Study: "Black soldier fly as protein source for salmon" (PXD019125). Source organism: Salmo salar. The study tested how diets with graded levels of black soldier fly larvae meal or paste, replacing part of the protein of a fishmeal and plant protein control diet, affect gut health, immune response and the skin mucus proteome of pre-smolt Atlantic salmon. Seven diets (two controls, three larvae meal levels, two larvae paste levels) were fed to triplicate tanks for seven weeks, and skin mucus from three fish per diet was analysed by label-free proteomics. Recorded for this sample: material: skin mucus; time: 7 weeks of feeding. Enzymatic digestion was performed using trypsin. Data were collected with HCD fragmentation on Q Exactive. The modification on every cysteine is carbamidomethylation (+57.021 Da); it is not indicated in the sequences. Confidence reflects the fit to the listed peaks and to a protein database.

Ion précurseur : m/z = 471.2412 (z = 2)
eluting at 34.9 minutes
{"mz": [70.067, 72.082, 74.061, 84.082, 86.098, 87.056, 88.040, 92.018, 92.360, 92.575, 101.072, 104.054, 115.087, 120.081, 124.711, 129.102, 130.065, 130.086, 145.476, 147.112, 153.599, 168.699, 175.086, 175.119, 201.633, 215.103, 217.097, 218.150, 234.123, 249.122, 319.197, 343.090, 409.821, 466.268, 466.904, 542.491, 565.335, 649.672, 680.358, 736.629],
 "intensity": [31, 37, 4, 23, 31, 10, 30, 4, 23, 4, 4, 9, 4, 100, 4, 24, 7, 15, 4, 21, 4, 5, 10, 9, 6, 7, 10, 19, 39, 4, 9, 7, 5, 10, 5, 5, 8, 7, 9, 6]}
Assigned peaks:
ion	m/z
imm. V	72.082
imm. T	74.061
imm. K-NH3	84.082
a1+	87.056
imm. D	88.040
imm. F	120.081
y1-H2O+	129.102
y1-NH3+	130.086
y1+	147.112
DV internal	215.103
y2+	218.150
a2+	234.123
FT internal	249.122
y3+	319.197
y4+	466.268
y5+	565.335
y6+	680.358
Sequence: NFDVFTAK, 99%
Modified residues: none | Formula: C44H64N10O13 | Theoretical neutral mass: 940.4654 Da | Matched intensity: 64% | Observed mass: 940.468 Da | Order taken from the database: N1-F2